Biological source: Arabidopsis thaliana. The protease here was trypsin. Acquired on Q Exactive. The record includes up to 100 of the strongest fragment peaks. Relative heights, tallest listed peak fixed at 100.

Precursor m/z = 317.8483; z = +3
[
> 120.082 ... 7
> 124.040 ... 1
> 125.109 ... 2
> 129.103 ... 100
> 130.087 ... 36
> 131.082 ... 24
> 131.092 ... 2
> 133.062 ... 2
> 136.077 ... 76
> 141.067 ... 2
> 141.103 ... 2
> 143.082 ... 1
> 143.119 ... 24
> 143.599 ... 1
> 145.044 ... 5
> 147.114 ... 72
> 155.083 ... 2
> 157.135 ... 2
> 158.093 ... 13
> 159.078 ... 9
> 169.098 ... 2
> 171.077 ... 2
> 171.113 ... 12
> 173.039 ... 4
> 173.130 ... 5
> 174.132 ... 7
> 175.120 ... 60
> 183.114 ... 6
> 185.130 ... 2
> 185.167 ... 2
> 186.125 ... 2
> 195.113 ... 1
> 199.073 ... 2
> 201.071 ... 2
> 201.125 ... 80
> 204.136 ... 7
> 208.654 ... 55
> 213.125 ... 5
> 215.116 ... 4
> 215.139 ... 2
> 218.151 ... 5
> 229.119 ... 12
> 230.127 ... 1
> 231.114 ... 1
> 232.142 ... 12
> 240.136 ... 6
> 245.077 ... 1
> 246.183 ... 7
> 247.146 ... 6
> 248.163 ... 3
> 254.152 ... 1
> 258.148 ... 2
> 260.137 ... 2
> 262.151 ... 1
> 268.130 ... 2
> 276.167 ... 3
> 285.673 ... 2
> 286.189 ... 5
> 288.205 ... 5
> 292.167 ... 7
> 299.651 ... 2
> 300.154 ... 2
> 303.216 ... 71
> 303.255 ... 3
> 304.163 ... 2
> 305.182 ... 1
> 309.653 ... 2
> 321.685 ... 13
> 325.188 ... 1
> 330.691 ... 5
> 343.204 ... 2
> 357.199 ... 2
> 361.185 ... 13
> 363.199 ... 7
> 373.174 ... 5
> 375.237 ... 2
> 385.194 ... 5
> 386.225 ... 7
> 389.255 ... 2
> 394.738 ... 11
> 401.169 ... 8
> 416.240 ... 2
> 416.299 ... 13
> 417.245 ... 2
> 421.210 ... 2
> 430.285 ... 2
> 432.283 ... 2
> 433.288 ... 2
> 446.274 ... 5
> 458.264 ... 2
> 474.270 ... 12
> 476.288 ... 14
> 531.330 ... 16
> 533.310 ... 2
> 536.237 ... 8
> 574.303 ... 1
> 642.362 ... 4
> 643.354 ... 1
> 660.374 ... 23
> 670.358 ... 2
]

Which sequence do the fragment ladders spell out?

From precursor m/z 317.8483 and charge 3+, the neutral mass comes to 950.523 Da.

The y series goes from the C-terminus, and its starting value is water plus a proton (19.018):
y1 175.120: +156.102 = R
y2 303.216: +128.096 = K
y3 416.299: +113.083 = L/I
y4 531.330: +115.031 = D
y5 660.374: +129.044 = E
Intact peptide (MH+) less the final y ion: 291.16 = a mass that would fit K + Y

Series: b; read from: N-terminus; start: a proton (1.007):
b2 292.167: +291.160 = a mass that would fit K + Y
b3 421.210: +129.043 = E
b4 536.237: +115.027 = D
End of the b ladder to MH+ - H2O: 397.28 = a stretch of undetermined residues

That gives (291.160 Da)EDLKR; these steps do not settle the rest. Each L may be isoleucine.

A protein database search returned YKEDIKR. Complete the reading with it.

YK weighs 291.158, for the gap of 291.160.
Peptide mass: 950.519 Da (calculated).

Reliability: very high
Annotation:
m/z 136.08: immonium Y
m/z 143.60: y2-NH3++
m/z 158.09: y1-NH3
m/z 175.12: y1
m/z 208.65: y3++
m/z 286.19: y2-NH3
m/z 292.17: b2
m/z 303.22: y2
m/z 321.69: y5-H2O++
m/z 330.69: y5++
m/z 373.17: int. KED
m/z 386.23: y6-NH3++
m/z 394.74: y6++
m/z 416.30: y3
m/z 421.21: b3
m/z 531.33: y4
m/z 536.24: b4
m/z 642.36: y5-H2O
m/z 643.35: y5-NH3
m/z 660.37: y5